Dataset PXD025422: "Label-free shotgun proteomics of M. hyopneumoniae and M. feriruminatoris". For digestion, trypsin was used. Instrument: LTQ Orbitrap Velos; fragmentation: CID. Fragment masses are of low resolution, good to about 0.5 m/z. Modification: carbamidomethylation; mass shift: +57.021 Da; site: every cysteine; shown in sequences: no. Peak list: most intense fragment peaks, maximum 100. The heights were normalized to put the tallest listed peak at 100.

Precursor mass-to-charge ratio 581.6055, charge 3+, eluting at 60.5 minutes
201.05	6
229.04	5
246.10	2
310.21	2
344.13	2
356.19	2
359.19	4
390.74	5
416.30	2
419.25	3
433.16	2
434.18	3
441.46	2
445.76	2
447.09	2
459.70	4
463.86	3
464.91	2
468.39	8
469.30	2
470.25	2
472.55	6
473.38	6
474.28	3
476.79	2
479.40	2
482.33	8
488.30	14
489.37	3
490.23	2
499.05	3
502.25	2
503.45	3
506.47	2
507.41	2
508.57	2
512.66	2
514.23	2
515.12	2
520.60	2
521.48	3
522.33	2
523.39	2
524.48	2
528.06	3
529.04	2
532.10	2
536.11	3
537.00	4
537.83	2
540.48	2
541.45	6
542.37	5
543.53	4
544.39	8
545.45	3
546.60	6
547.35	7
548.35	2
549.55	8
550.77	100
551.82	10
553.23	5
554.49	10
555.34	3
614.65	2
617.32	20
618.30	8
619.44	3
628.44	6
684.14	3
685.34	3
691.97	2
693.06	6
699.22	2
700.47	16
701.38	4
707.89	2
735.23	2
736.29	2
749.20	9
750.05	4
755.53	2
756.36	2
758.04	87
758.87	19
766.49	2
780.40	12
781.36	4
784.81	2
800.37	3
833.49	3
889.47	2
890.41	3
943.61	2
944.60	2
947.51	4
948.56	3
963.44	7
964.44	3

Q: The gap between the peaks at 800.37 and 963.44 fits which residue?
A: The residue matching the gap of 163.07 is tyrosine (Y), residue mass 163.06.

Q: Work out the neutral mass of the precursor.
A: M = (m/z − 1.00728) × 3 = 1741.795 Da.

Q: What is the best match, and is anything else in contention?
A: DLDGRDQYYEEIAR
Estimated confidence: 99%

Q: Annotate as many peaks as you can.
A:
y2	246.10
y3	359.19
b8^2+	482.33
y4	488.30
y4 isotope	489.37
y5	617.32
y5 isotope	618.30
y11^2+	700.47
b12^2+ or y12-H2O^2+	749.20
y12^2+	758.04
y6	780.40
y6 isotope	781.36
b7	800.37
b8	963.44
b8 isotope	964.44

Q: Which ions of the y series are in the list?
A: y2, y3, y4, y5, y6, y11 and y12.

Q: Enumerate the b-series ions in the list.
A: b7 and b8.

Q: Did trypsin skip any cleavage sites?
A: 1 altogether: after R5.

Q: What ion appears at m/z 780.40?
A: The peak at m/z 780.40 is the ion y6, which here means the last 6 residues (YEEIAR), charge 1+.